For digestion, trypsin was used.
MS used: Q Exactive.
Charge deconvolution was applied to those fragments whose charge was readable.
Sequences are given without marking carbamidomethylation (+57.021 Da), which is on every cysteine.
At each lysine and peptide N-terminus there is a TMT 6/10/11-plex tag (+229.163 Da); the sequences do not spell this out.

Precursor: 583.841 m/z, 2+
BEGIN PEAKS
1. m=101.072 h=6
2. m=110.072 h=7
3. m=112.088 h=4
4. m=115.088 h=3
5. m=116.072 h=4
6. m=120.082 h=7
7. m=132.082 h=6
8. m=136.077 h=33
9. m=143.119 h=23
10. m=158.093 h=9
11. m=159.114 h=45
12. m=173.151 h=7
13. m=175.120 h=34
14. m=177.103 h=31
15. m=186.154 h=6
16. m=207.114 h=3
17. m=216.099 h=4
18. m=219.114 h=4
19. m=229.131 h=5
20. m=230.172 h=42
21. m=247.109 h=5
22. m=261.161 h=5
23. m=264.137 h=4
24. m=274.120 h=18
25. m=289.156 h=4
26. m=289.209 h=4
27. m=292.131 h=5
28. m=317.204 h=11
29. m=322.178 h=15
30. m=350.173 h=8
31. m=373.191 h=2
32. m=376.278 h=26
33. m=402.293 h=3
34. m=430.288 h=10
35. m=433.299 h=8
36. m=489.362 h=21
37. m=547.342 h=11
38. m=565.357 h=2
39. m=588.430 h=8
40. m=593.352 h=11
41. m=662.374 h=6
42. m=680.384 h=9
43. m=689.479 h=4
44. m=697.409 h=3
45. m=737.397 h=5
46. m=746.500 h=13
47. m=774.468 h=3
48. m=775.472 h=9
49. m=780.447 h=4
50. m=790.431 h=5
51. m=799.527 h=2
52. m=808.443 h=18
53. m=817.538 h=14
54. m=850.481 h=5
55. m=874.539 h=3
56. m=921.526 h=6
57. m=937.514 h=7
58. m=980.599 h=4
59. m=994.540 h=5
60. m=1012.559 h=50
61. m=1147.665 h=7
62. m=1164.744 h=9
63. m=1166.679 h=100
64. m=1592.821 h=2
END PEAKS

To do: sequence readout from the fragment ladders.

With a charge of 2+, the precursor at m/z 583.841 amounts to 1165.667 Da as a neutral molecule.

y series read C-terminus first; origin at water plus a proton (19.018):
y1 175.120: +156.102 = R
y 737.397: +562.277 = residues left unassigned
y 850.481: +113.084 = L/I
From the final y ion to the whole peptide (MH+): 316.19 = S with the terminal +229.16

Reading the b ions from the N-terminus, with a proton (1.007) as the start:
b1 317.204: +316.197 = S with the terminal +229.16
b2 430.288: +113.084 = L/I
b3 593.352: +163.064 = Y
b4 680.384: +87.032 = S
b5 808.443: +128.059 = Q
b6 921.526: +113.083 = L/I
Remaining mass between the last b ion and MH+ - H2O: 227.14 = a gap, perhaps A + R, or L/I + N, or Q + V

Given the precursor mass, the b ion at 921.526 and the y ion at 175.120 break bonds that are 71.04 apart: A

SIYSQLAR is the matched peptide, and its calculated mass is 1165.666 Da. The mass differences alone cannot distinguish L from I.

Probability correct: 99%
What each peak is: [(101.072, "imm Q"), (112.088, "imm R-NH3"), (136.077, "imm Y"), (158.093, "y1-NH3"), (175.120, "y1"), (229.131, "y2-NH3"), (230.172, "intact tag"), (289.209, "a1"), (317.204, "b1"), (402.293, "a2"), (430.288, "b2"), (565.357, "a3"), (593.352, "b3"), (662.374, "b4-H2O"), (680.384, "b4"), (737.397, "y6"), (780.447, "a5"), (790.431, "b5-H2O"), (808.443, "b5"), (850.481, "y7"), (921.526, "b6"), (1166.679, "precursor")]